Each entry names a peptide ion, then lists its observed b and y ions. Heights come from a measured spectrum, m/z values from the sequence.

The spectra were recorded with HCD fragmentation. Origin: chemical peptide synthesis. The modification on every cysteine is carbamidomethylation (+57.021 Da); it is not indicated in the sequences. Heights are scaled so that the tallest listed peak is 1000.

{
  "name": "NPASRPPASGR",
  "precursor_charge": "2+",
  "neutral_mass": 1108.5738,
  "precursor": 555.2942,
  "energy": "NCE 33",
  "mz_values": [175.119, 212.103, 232.140, 283.140, 292.661, 370.172, 370.712, 390.210, 414.228, 449.746, 487.262, 498.273, 526.273, 584.315, 791.416, 878.448, 935.469],
  "intensity_values": [491, 264, 61, 134, 101, 69, 67, 83, 79, 88, 109, 214, 479, 1000, 61, 83, 189],
  "assignment": ["y(1)", "b(2)", "y(2)", "b(3)", "y(6)^2", "b(4)", "y(7)^2", "y(4)", "y(8)^2", "y(9)^2", "y(5)", "y(10)^2", "b(5)", "y(6)", "b(8)", "b(9)", "b(10)"]
}

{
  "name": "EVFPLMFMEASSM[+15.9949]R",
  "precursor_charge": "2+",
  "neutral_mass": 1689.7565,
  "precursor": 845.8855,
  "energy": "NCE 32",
  "mz_values": [175.119, 229.118, 473.239, 496.218, 567.255, 658.296, 696.298, 731.830, 827.339, 974.407, 1105.448, 1218.532, 1315.584],
  "intensity_values": [320, 753, 110, 128, 305, 457, 327, 297, 405, 1000, 812, 302, 732],
  "assignment": ["y(1)", "b(2)", "b(4)", "y(4)", "y(5)", "y(11)^2", "y(6)", "y(12)^2", "y(7)", "y(8)", "y(9)", "y(10)", "y(11)"]
}

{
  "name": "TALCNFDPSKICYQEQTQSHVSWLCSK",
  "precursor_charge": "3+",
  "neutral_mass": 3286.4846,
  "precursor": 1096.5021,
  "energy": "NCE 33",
  "mz_values": [147.113, 173.092, 234.145, 286.176, 394.175, 446.207, 507.260, 693.339, 707.318, 780.371, 822.345, 879.439, 1016.498, 1077.491, 1103.530, 1134.525, 1231.589, 1233.581, 1332.636, 1589.738],
  "intensity_values": [206, 783, 395, 275, 882, 152, 594, 275, 124, 1000, 158, 513, 248, 108, 406, 122, 155, 383, 244, 115],
  "assignment": ["y(1)", "b(2)", "y(2)", "b(3)", "y(3)", "b(4)", "y(4)", "y(5)", "b(6)", "y(6)", "b(7)", "y(7)", "y(8)", "y(17)^2", "y(9)", "b(10)", "y(10)", "y(20)^2", "y(11)", "y(13)"]
}

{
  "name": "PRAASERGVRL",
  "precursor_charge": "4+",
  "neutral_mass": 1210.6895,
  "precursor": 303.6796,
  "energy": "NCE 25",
  "mz_values": [127.584, 132.102, 163.103, 198.621, 242.137, 254.161, 256.809, 272.828, 288.203, 300.701, 306.659, 308.839, 320.186, 325.198, 360.872, 365.222, 372.220, 387.271, 396.235, 408.738, 413.220, 444.257, 462.754, 479.775, 483.267],
  "intensity_values": [65, 11, 80, 53, 13, 304, 14, 13, 27, 81, 9, 4, 5, 120, 9, 145, 826, 12, 54, 1000, 11, 318, 11, 360, 20],
  "assignment": ["b(2)^2", "y(1)", "b(3)^2", "b(4)^2", "b(5)^2", "b(2)", "b(7)^3", "y(7)^3", "y(2)", "y(5)^2", "b(6)^2", "b(9)^3", "y(9)^3", "b(3)", "b(10)^3", "y(6)^2", "y(10)^3", "y(3)", "b(4)", "y(7)^2", "b(8)^2", "y(8)^2", "b(9)^2", "y(9)^2", "b(5)"]
}

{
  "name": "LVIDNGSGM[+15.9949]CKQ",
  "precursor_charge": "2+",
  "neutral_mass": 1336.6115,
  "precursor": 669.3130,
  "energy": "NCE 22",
  "mz_values": [147.076, 213.160, 275.171, 326.244, 435.202, 441.271, 449.181, 506.695, 555.314, 563.237, 582.237, 596.278, 612.335, 612.771, 639.259, 699.367, 726.291, 756.389, 783.312, 897.355, 903.424, 1012.382, 1063.455, 1125.466, 1191.550, 1224.535],
  "intensity_values": [156, 779, 78, 158, 113, 123, 41, 31, 87, 1000, 38, 43, 29, 101, 156, 27, 107, 8, 215, 236, 37, 515, 36, 553, 73, 18],
  "assignment": ["y(1)", "b(2)", "y(2)", "b(3)", "y(3)", "b(4)", "y(8)^2", "y(9)^2", "b(5)", "y(10)^2", "y(4)", "b(11)^2", "b(6)", "y(11)^2", "y(5)", "b(7)", "y(6)", "b(8)", "y(7)", "y(8)", "b(9)", "y(9)", "b(10)", "y(10)", "b(11)", "y(11)"]
}

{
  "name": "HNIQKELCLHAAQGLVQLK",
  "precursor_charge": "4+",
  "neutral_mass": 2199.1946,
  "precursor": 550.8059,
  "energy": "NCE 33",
  "mz_values": [147.113, 252.109, 260.197, 365.193, 375.698, 388.255, 425.221, 432.240, 448.900, 472.579, 487.324, 493.252, 515.265, 532.814, 534.272, 568.798, 621.347, 637.327, 657.429, 669.372, 672.846, 688.386, 708.364, 725.914, 772.394, 785.488, 790.435, 800.904, 854.482, 856.525, 857.446, 906.981, 927.562, 1064.621],
  "intensity_values": [772, 853, 662, 603, 332, 439, 1000, 61, 513, 210, 451, 580, 205, 76, 634, 269, 99, 832, 836, 238, 311, 170, 519, 367, 199, 290, 291, 687, 179, 554, 391, 200, 210, 99],
  "assignment": ["y(1)", "b(2)", "y(2)", "b(3)", "b(6)^2", "y(3)", "b(10)^3", "b(7)^2", "b(11)^3", "b(12)^3", "y(4)", "b(4)", "b(13)^3", "y(10)^2", "b(14)^3", "b(9)^2", "b(5)", "b(10)^2", "y(6)", "y(12)^2", "b(11)^2", "y(18)^3", "b(12)^2", "y(13)^2", "b(13)^2", "y(7)", "y(14)^2", "b(14)^2", "y(15)^2", "y(8)", "b(15)^2", "b(16)^2", "y(9)", "y(10)"]
}

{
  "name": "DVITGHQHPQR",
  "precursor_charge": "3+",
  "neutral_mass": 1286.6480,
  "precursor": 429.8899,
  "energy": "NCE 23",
  "mz_values": [175.119, 200.619, 215.103, 269.148, 303.178, 328.187, 333.178, 400.230, 401.707, 429.234, 430.218, 444.720, 480.742, 537.284, 537.289, 586.818, 665.348, 859.428],
  "intensity_values": [7, 10, 156, 2, 2, 26, 4, 50, 37, 26, 315, 7, 474, 1000, 1000, 3, 21, 7],
  "assignment": ["y(1)", "y(3)^2", "b(2)", "y(4)^2", "y(2)", "b(3)", "y(5)^2", "y(3)", "y(6)^2", "b(4)", "y(7)^2", "b(8)^2", "y(8)^2", "y(9)^2", "y(4)", "y(10)^2", "y(5)", "y(7)"]
}

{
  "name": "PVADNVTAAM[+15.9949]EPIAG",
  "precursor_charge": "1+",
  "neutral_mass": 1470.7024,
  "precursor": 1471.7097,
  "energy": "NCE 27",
  "mz_values": [268.166, 357.213, 383.193, 486.256, 497.235, 596.304, 633.291, 697.352, 704.328, 768.389, 775.365, 839.426, 876.413, 975.482, 986.461, 1089.525, 1115.504, 1212.557, 1275.589, 1325.641, 1396.678],
  "intensity_values": [16, 125, 109, 33, 104, 288, 37, 208, 50, 320, 73, 327, 157, 18, 246, 42, 1000, 52, 24, 228, 253],
  "assignment": ["b(3)", "y(4)", "b(4)", "y(5)", "b(5)", "b(6)", "y(6)", "b(7)", "y(7)", "b(8)", "y(8)", "b(9)", "y(9)", "y(10)", "b(10)", "y(11)", "b(11)", "b(12)", "y(13)", "b(13)", "b(14)"]
}

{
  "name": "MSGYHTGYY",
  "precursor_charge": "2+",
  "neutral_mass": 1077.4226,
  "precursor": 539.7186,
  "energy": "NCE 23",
  "mz_values": [182.081, 219.080, 276.101, 345.145, 367.650, 402.166, 402.172, 430.682, 439.165, 449.182, 474.198, 503.214, 576.224, 640.273, 677.271, 734.293, 803.336, 860.357, 897.356, 947.389],
  "intensity_values": [872, 517, 25, 125, 16, 19, 19, 18, 9, 118, 60, 56, 79, 81, 40, 99, 41, 621, 528, 1000],
  "assignment": ["y(1)", "b(2)", "b(3)", "y(2)", "b(7)^2", "y(3)", "y(6)^2", "y(7)^2", "b(4)", "b(8)^2", "y(8)^2", "y(4)", "b(5)", "y(5)", "b(6)", "b(7)", "y(6)", "y(7)", "b(8)", "y(8)"]
}

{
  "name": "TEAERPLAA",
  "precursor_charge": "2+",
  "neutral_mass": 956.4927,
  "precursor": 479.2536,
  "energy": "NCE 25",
  "mz_values": [161.092, 231.098, 274.176, 294.143, 302.135, 342.669, 364.208, 371.229, 399.211, 428.730, 431.177, 434.730, 527.330, 587.278, 656.373, 684.331, 727.410, 797.415, 856.452, 868.452],
  "intensity_values": [73, 458, 3, 6, 49, 9, 6, 35, 55, 8, 10, 137, 56, 50, 132, 3, 1000, 107, 67, 40],
  "assignment": ["y(2)", "b(2)", "y(3)", "b(5)^2", "b(3)", "b(6)^2", "y(7)^2", "y(4)", "b(7)^2", "y(8)^2", "b(4)", "b(8)^2", "y(5)", "b(5)", "y(6)", "b(6)", "y(7)", "b(7)", "y(8)", "b(8)"]
}

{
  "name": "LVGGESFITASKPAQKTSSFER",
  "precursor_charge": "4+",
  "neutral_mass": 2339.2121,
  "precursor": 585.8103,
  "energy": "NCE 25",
  "mz_values": [175.119, 213.160, 226.119, 270.181, 513.271, 543.277, 550.965, 575.796, 599.988, 625.294, 628.999, 639.844, 683.360, 690.346, 691.020, 710.027, 718.878, 726.342, 743.050, 769.402, 825.944, 899.478, 942.994],
  "intensity_values": [14, 169, 10, 13, 18, 17, 15, 34, 12, 13, 51, 19, 49, 34, 44, 1000, 72, 30, 128, 238, 121, 60, 19],
  "assignment": ["y(1)", "b(2)", "y(3)^2", "b(3)", "y(14)^3", "b(6)", "y(15)^3", "y(10)^2", "y(16)^3", "y(5)", "y(17)^3", "y(11)^2", "y(12)^2", "b(7)", "y(19)^3", "y(20)^3", "y(13)^2", "y(6)", "y(21)^3", "y(14)^2", "y(15)^2", "y(16)^2", "y(17)^2"]
}

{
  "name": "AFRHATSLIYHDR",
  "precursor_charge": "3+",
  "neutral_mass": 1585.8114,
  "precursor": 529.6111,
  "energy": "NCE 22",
  "mz_values": [175.119, 214.106, 256.640, 290.146, 292.159, 295.638, 342.682, 352.180, 386.198, 408.722, 427.205, 442.741, 452.238, 499.283, 502.762, 512.273, 580.814, 583.310, 590.268, 606.810, 649.344, 684.358, 703.352, 706.857, 771.390, 816.436, 884.474, 903.468, 997.558],
  "intensity_values": [209, 40, 33, 63, 79, 286, 227, 156, 242, 64, 331, 731, 100, 574, 93, 78, 99, 82, 1000, 37, 73, 54, 458, 161, 66, 77, 225, 177, 107],
  "assignment": ["y(1)", "y(3)^2", "b(4)^2", "y(2)", "b(5)^2", "y(4)^2", "b(6)^2", "y(5)^2", "b(7)^2", "y(6)^2", "y(3)", "b(8)^2", "y(7)^2", "b(9)^2", "y(8)^2", "b(4)", "b(10)^2", "b(5)", "y(4)", "y(10)^2", "b(11)^2", "b(6)", "y(5)", "b(12)^2", "b(7)", "y(6)", "b(8)", "y(7)", "b(9)"]
}

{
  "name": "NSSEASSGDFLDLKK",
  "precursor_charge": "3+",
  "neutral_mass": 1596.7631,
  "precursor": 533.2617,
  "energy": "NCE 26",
  "mz_values": [147.113, 194.650, 202.082, 275.208, 289.114, 308.705, 382.239, 388.292, 418.157, 439.753, 468.263, 503.319, 511.779, 555.295, 590.814, 616.403, 655.335, 698.851, 742.367, 763.471, 835.306, 878.498, 935.520, 1022.552, 1109.584, 1180.621],
  "intensity_values": [86, 12, 398, 58, 32, 33, 124, 96, 36, 39, 103, 197, 187, 499, 713, 187, 416, 1000, 432, 158, 14, 72, 167, 181, 155, 84],
  "assignment": ["y(1)", "y(3)^2", "b(2)", "y(2)", "b(3)", "y(5)^2", "y(6)^2", "y(3)", "b(4)", "y(7)^2", "y(8)^2", "y(4)", "y(9)^2", "y(10)^2", "y(11)^2", "y(5)", "y(12)^2", "y(13)^2", "y(14)^2", "y(6)", "b(9)", "y(7)", "y(8)", "y(9)", "y(10)", "y(11)"]
}